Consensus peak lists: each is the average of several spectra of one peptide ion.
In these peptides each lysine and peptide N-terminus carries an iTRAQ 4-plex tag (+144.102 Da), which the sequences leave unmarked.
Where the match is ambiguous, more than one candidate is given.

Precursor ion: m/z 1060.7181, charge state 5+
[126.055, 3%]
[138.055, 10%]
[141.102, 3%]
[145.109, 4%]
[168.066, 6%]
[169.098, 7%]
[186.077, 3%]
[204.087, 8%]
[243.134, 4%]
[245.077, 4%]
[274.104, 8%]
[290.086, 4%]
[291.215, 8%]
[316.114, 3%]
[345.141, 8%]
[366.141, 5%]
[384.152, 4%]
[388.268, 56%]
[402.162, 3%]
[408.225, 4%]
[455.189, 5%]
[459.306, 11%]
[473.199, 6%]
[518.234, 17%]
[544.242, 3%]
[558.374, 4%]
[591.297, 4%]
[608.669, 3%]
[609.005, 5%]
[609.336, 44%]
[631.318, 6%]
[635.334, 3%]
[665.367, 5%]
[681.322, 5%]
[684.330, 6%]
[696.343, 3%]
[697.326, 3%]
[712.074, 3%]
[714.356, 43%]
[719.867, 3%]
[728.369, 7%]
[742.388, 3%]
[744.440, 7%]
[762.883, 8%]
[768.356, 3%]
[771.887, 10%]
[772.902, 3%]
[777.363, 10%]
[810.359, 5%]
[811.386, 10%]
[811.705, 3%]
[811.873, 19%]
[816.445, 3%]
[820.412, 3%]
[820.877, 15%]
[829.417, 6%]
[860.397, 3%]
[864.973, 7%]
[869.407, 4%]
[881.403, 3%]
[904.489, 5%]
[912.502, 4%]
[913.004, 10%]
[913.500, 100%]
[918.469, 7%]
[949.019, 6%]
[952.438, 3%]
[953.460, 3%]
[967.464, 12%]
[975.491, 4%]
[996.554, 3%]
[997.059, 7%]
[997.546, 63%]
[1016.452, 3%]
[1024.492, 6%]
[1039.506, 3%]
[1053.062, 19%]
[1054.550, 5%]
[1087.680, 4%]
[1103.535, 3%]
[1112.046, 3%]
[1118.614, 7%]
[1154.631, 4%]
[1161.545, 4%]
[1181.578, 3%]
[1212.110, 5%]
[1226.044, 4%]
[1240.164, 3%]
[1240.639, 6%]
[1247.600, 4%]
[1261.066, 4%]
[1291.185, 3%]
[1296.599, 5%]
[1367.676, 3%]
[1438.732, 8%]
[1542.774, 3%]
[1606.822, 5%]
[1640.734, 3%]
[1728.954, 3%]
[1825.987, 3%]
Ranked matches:
1) SNGDLT[Phospho]PKGEGESPPVNGTDEAAGATGDAIEPAPPSQEAEAKGEVAPK: very strong
Chemical formula: C210[13C]12H357N58[15N]4O85P
From protein: MARCKS-related protein (Marcksl1, P28667)
Taxon: Mus musculus
Peak labels: internal PA-CO at 141.102 | tag ion at 145.109 | internal PA at 169.098 | internal IE at 243.134 | internal DE at 245.077 | internal GES at 274.104 | y1 at 291.215 | internal EGE at 316.114 | internal SQE at 345.141 | y2 at 388.268 | internal PPVN at 408.225 | y3 at 459.306 | b4 at 518.234 | y4 at 558.374 | b8++ at 591.297 | y15+++ at 609.336 | b5 at 631.318 | b10-H3PO4++ at 635.334 | y17+++ at 665.367 | b10++ at 684.330 | b6-H3PO4 at 714.356 | b12-H3PO4++ at 728.369 | internal PKGEGE at 742.388 | y6 at 744.440 | b12-H2O++ at 768.356 | b13-H3PO4++ at 771.887 | b12++ at 777.363 | b13-H2O++ at 811.873 | y13++ at 816.445 | b14-H3PO4++ at 820.412 | b13++ at 820.877 | b14-H2O++ at 860.397 | y14++ at 864.973 | b14++ at 869.407 | y15-H2O++ at 904.489 | y15++ at 913.500 | b16-H3PO4++ at 918.469 | y16++ at 949.019 | b16++ at 967.464 | b17-H3PO4++ at 975.491 | y17++ at 997.546 | b17++ at 1024.492 | y18-H2O++ at 1053.062 | y8 at 1087.680 | b19++ at 1103.535 | b20-H3PO4++ at 1112.046 | y19++ at 1118.614 | b8 at 1181.578 | y22++ at 1240.164 | b23-H3PO4++ at 1247.600 | b22++ at 1261.066 | b23++ at 1296.599 | b13-H3PO4 at 1542.774 | b13 at 1640.734 | y14 at 1728.954 | y15 at 1825.987

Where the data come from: The sample originates from Mus musculus. These are HCD spectra.